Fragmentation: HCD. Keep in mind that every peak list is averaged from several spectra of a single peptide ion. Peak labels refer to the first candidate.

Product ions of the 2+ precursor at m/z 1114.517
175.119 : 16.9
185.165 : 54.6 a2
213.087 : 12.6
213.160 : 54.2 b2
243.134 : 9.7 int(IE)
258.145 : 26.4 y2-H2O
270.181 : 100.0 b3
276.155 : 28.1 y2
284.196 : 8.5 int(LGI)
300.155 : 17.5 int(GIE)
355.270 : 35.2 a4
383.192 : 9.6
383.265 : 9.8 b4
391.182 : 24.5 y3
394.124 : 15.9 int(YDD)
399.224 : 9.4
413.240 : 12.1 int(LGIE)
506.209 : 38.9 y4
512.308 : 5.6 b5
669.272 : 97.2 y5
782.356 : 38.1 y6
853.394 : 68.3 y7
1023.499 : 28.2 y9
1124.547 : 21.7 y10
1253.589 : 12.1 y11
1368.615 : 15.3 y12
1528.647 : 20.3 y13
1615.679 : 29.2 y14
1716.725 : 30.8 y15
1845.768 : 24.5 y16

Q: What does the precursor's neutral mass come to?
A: Taking the proton mass 1.00728 off the m/z and then multiplying by 2 gives 2227.019 Da.

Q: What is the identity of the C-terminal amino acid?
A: Lysine, i.e. K.

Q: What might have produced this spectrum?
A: VLGIETSC[+57.0215]DETGIAIYDDEK
Confidence: high

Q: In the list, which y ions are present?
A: y2, y3, y4, y5, y6, y7, y9, y10, y11, y12, y13, y14, y15 and y16.